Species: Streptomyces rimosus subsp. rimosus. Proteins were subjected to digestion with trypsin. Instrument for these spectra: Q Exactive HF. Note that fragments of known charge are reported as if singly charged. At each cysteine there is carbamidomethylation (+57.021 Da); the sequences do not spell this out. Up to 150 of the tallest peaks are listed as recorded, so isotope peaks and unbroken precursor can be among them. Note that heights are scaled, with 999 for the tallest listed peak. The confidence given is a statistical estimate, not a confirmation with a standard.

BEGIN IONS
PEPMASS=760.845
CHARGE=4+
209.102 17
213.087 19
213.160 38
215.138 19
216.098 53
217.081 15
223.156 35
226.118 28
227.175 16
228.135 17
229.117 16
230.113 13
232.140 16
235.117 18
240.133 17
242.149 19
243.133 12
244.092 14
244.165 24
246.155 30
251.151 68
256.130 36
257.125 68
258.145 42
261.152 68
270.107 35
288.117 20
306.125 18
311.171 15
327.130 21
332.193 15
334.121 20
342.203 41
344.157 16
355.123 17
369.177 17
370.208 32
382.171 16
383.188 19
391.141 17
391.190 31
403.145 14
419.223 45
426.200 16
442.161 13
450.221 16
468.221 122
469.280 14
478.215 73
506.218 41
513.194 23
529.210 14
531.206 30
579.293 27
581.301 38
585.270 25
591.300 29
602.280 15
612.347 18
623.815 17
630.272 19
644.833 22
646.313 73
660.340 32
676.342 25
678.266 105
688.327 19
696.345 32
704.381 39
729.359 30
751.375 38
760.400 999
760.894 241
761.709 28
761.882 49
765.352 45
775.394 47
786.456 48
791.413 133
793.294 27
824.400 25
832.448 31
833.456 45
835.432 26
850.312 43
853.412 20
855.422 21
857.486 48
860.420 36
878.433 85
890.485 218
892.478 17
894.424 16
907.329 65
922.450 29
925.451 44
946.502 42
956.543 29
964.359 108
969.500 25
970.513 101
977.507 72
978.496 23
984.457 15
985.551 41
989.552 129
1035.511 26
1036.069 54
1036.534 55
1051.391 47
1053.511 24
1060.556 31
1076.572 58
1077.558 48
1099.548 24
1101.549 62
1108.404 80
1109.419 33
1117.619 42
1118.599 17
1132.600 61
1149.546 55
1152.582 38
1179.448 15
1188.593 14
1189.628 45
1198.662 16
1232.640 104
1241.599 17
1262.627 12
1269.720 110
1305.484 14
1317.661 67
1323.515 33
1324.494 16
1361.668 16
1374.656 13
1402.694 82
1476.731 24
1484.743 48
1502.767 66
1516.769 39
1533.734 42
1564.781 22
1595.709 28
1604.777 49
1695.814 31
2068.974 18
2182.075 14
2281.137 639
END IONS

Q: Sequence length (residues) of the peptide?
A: Residue count: 32.

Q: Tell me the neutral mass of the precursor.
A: Multiplying (m/z − 1.00728) by 4 gives a neutral mass of 3039.351 Da.

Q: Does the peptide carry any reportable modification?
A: No modification to report.

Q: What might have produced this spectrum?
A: SQESPHVLVVGPDGMALGSAGSGGGDGDDESR 0.99

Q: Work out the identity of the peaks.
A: y3 391.19; y4 506.22; y6 678.27; y7 793.29; y8 850.31; y9 907.33; y10 964.36; y11 1051.39; y12 1108.40; y13 1179.45; y15 1323.52; b2 216.10; b7 765.35; b8 878.43; b9 977.51; b10 1076.57; b14 1402.69; b15 1533.73; b16 1604.78; y15-H2O 1305.48; b3-H2O 327.13; b8-H2O 860.42; b19-H2O^2 922.45; int. LGS-H2O 240.13; int. ALG 242.15; int. LGS 258.15; int. GPD 270.11; int. VGPD 369.18; int. PDGMAL 585.27

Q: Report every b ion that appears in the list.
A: b2, b7, b8, b9, b10, b14, b15 and b16.